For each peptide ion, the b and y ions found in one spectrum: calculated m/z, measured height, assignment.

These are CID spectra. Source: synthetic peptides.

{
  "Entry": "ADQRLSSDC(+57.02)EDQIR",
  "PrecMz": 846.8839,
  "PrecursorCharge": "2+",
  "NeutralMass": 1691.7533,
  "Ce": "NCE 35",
  "peak_list": [[288.203, 1, "y2"], [315.130, 1, "b3"], [416.262, 12, "y3"], [437.207, 1, "b8(2+)"], [468.198, 1, "y7(2+)"], [471.231, 1, "b4"], [517.222, 1, "b9(2+)"], [531.289, 3, "y4"], [555.230, 1, "y9(2+)"], [584.315, 1, "b5"], [639.257, 1, "b11(2+)"], [660.331, 1, "y5"], [671.347, 1, "b6"], [689.823, 1, "y11(2+)"], [703.286, 1, "b12(2+)"], [753.852, 100, "y12(2+)"], [758.379, 1, "b7"], [759.828, 1, "b13(2+)"], [811.365, 1, "y13(2+)"], [820.362, 20, "y6"], [873.406, 13, "b8"], [935.389, 1, "y7"], [1022.421, 2, "y8"], [1033.437, 1, "b9"], [1109.453, 3, "y9"], [1162.479, 2, "b10"], [1222.537, 3, "y10"], [1277.506, 11, "b11"], [1378.638, 1, "y11"], [1405.565, 1, "b12"], [1518.649, 1, "b13"]]
}

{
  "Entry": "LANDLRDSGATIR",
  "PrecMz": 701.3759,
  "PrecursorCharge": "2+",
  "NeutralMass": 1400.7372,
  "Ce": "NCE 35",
  "peak_list": [[288.203, 2, "y2"], [299.171, 1, "b3"], [302.674, 1, "y6(2+)"], [342.195, 1, "b6(2+)"], [360.188, 1, "y7(2+)"], [389.251, 2, "y3"], [414.198, 2, "b4"], [438.238, 3, "y8(2+)"], [443.225, 1, "b8(2+)"], [460.288, 1, "y4"], [494.780, 100, "y9(2+)"], [507.254, 1, "b10(2+)"], [517.309, 4, "y5"], [527.282, 2, "b5"], [552.294, 4, "y10(2+)"], [604.341, 36, "y6"], [609.315, 3, "y11(2+)"], [614.320, 2, "b12(2+)"], [644.834, 3, "y12(2+)"], [683.383, 35, "b6"], [719.368, 11, "y7"], [798.410, 32, "b7"], [875.469, 2, "y8"], [885.442, 2, "b8"], [942.464, 1, "b9"], [988.553, 1, "y9"], [1013.501, 4, "b10"], [1103.580, 1, "y10"], [1114.549, 5, "b11"], [1227.633, 9, "b12"]]
}

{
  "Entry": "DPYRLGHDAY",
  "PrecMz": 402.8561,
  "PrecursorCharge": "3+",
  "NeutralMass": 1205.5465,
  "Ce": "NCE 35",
  "peak_list": [[182.081, 37, "y1"], [213.087, 6, "b2"], [253.106, 5, "y4(2+)"], [253.118, 5, "y2"], [266.629, 7, "b4(2+)"], [323.171, 3, "b5(2+)"], [338.158, 4, "y6(2+)"], [368.145, 1, "y3"], [376.150, 3, "b3"], [416.209, 8, "y7(2+)"], [420.212, 8, "b7(2+)"], [477.725, 34, "b8(2+)"], [497.741, 83, "y8(2+)"], [505.204, 5, "y4"], [513.244, 100, "b9(2+)"], [532.251, 3, "b4"], [546.267, 16, "y9(2+)"], [562.226, 4, "y5"], [645.336, 1, "b5"], [675.310, 3, "y6"], [702.357, 1, "b6"], [831.411, 1, "y7"], [994.474, 1, "y8"]]
}

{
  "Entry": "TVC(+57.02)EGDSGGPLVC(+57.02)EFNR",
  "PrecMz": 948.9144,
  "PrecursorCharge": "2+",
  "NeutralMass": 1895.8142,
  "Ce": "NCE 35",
  "peak_list": [[289.162, 3, "y2"], [361.154, 2, "b3"], [436.230, 4, "y3"], [490.197, 1, "b4"], [547.218, 2, "b5"], [565.273, 13, "y4"], [618.296, 1, "y11(2+)"], [662.245, 6, "b6"], [704.320, 1, "y13(2+)"], [725.304, 100, "y5"], [749.277, 5, "b7"], [768.841, 2, "y14(2+)"], [806.299, 5, "b8"], [824.372, 20, "y6"], [848.856, 61, "y15(2+)"], [863.320, 11, "b9"], [898.391, 1, "y16(2+)"], [937.456, 1, "y7"], [1034.509, 25, "y8"], [1073.457, 9, "b11"], [1091.530, 19, "y9"], [1148.552, 24, "y10"], [1172.525, 46, "b12"], [1235.584, 22, "y11"], [1332.556, 6, "b13"], [1350.611, 6, "y12"], [1407.632, 15, "y13"], [1461.599, 5, "b14"], [1536.675, 6, "y14"], [1608.667, 6, "b15"], [1696.705, 2, "y15"], [1722.710, 4, "b16"]]
}

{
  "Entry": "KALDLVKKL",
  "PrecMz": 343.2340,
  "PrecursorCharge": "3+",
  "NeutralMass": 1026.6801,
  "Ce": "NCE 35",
  "peak_list": [[130.602, 1, "y2(2+)"], [132.102, 2, "y1"], [157.115, 1, "b3(2+)"], [194.650, 1, "y3(2+)"], [200.139, 1, "b2"], [244.184, 3, "y4(2+)"], [260.197, 3, "y2"], [271.171, 1, "b5(2+)"], [300.726, 100, "y5(2+)"], [313.223, 1, "b3"], [320.705, 1, "b6(2+)"], [358.239, 2, "y6(2+)"], [384.753, 1, "b7(2+)"], [388.292, 12, "y3"], [414.781, 13, "y7(2+)"], [428.250, 22, "b4"], [450.300, 65, "y8(2+)"], [487.360, 7, "y4"], [541.334, 4, "b5"], [600.444, 1, "y5"], [640.403, 1, "b6"], [715.471, 2, "y6"], [768.498, 1, "b7"]]
}

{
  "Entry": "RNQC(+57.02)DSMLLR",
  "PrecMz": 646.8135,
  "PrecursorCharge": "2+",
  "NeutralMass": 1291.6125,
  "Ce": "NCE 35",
  "peak_list": [[271.151, 5, "b2"], [288.203, 1, "y2"], [310.183, 1, "y5(2+)"], [367.697, 1, "y6(2+)"], [381.153, 1, "b6(2+)"], [399.210, 2, "b3"], [401.287, 2, "y3"], [503.216, 2, "b8(2+)"], [511.742, 1, "y8(2+)"], [532.328, 3, "y4"], [559.241, 3, "b4"], [619.360, 100, "y5"], [674.267, 76, "b5"], [734.387, 3, "y6"], [761.299, 4, "b6"], [892.340, 13, "b7"], [894.417, 4, "y7"], [1005.424, 19, "b8"], [1022.476, 3, "y8"], [1118.508, 19, "b9"], [1136.519, 10, "y9"]]
}

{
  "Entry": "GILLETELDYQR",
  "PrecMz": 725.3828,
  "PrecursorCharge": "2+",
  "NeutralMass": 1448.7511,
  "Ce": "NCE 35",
  "peak_list": [[284.197, 23, "b3"], [303.178, 13, "y2"], [397.281, 15, "b4"], [412.201, 1, "y6(2+)"], [462.725, 1, "y7(2+)"], [466.241, 49, "y3"], [526.324, 27, "b5"], [527.246, 8, "y8(2+)"], [581.268, 100, "y4"], [583.788, 12, "y9(2+)"], [627.371, 18, "b6"], [640.330, 43, "y10(2+)"], [694.352, 73, "y5"], [756.414, 34, "b7"], [823.394, 42, "y6"], [869.498, 57, "b8"], [924.442, 87, "y7"], [984.525, 37, "b9"], [1053.485, 73, "y8"], [1147.588, 16, "b10"], [1166.569, 29, "y9"], [1275.647, 16, "b11"], [1279.653, 4, "y10"]]
}

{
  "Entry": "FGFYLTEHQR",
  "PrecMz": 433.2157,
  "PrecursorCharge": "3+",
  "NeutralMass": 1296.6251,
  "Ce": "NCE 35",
  "peak_list": [[152.092, 1, "y2(2+)"], [175.119, 1, "y1"], [205.097, 11, "b2"], [220.622, 1, "y3(2+)"], [285.143, 1, "y4(2+)"], [303.178, 2, "y2"], [335.667, 4, "y5(2+)"], [352.166, 4, "b3"], [392.209, 10, "y6(2+)"], [440.236, 2, "y3"], [473.741, 35, "y7(2+)"], [498.235, 1, "b8(2+)"], [515.229, 1, "b4"], [547.275, 55, "y8(2+)"], [562.264, 1, "b9(2+)"], [569.279, 1, "y4"], [575.786, 100, "y9(2+)"], [628.313, 1, "b5"], [670.327, 3, "y5"], [729.361, 1, "b6"], [783.411, 1, "y6"], [858.403, 1, "b7"], [946.474, 1, "y7"], [995.462, 1, "b8"]]
}

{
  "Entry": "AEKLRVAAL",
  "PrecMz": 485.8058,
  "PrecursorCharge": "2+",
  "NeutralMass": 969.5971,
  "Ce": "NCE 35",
  "peak_list": [[201.087, 13, "b2"], [203.139, 10, "y2"], [265.176, 1, "y5(2+)"], [274.176, 1, "y3"], [299.687, 2, "b5(2+)"], [321.719, 1, "y6(2+)"], [329.182, 5, "b3"], [349.221, 4, "b6(2+)"], [373.245, 2, "y4"], [384.740, 19, "b7(2+)"], [385.766, 100, "y7(2+)"], [420.259, 62, "b8(2+)"], [442.266, 14, "b4"], [450.287, 8, "y8(2+)"], [529.346, 30, "y5"], [598.367, 11, "b5"], [642.430, 59, "y6"], [697.436, 11, "b6"], [768.473, 22, "b7"], [770.525, 29, "y7"], [839.510, 13, "b8"], [899.567, 1, "y8"]]
}

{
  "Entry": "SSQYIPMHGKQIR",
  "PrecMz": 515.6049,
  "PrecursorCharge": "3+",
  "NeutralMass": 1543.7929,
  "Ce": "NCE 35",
  "peak_list": [[175.071, 4, "b2"], [175.119, 4, "y1"], [208.634, 1, "y3(2+)"], [272.682, 1, "y4(2+)"], [288.203, 1, "y2"], [301.193, 1, "y5(2+)"], [303.130, 4, "b3"], [369.722, 3, "y6(2+)"], [416.262, 2, "y3"], [435.242, 3, "y7(2+)"], [466.193, 11, "b4"], [472.718, 2, "b8(2+)"], [501.229, 1, "b9(2+)"], [540.311, 39, "y9(2+)"], [544.357, 3, "y4"], [565.277, 1, "b10(2+)"], [579.277, 15, "b5"], [601.378, 2, "y5"], [621.842, 100, "y10(2+)"], [629.306, 1, "b11(2+)"], [685.848, 68, "b12(2+)"], [685.872, 68, "y11(2+)"], [729.388, 3, "y12(2+)"], [738.437, 1, "y6"], [807.371, 1, "b7"], [869.477, 1, "y7"], [944.429, 1, "b8"], [966.530, 1, "y8"], [1001.451, 1, "b9"], [1079.614, 1, "y9"], [1129.546, 1, "b10"], [1242.678, 1, "y10"]]
}

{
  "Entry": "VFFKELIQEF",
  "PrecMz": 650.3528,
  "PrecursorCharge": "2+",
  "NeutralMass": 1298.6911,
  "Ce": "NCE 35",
  "peak_list": [[247.144, 11, "b2"], [295.129, 14, "y2"], [326.179, 1, "b5(2+)"], [394.213, 5, "b3"], [423.187, 40, "y3"], [439.263, 1, "b7(2+)"], [453.750, 1, "y7(2+)"], [503.292, 9, "b8(2+)"], [522.307, 6, "b4"], [527.284, 5, "y8(2+)"], [536.271, 37, "y4"], [567.813, 68, "b9(2+)"], [600.819, 4, "y9(2+)"], [651.350, 1, "b5"], [764.434, 62, "b6"], [778.398, 7, "y6"], [877.518, 100, "b7"], [906.493, 8, "y7"], [1005.577, 55, "b8"], [1053.562, 32, "y8"], [1134.619, 14, "b9"], [1200.630, 1, "y9"]]
}

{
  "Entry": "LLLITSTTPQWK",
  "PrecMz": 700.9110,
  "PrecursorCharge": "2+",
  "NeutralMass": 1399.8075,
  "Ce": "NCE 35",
  "peak_list": [[227.175, 14, "b2"], [333.192, 6, "y2"], [340.259, 36, "b3"], [424.219, 1, "y7(2+)"], [453.344, 21, "b4"], [461.251, 1, "y3"], [531.285, 1, "y9(2+)"], [554.391, 19, "b5"], [558.303, 100, "y4"], [587.827, 17, "y10(2+)"], [641.423, 12, "b6"], [644.369, 1, "y11(2+)"], [659.351, 43, "y5"], [742.471, 12, "b7"], [760.399, 31, "y6"], [843.519, 26, "b8"], [847.431, 48, "y7"], [940.571, 1, "b9"], [948.479, 96, "y8"], [1061.563, 31, "y9"], [1068.630, 5, "b10"], [1174.647, 20, "y10"], [1254.709, 9, "b11"], [1287.731, 1, "y11"]]
}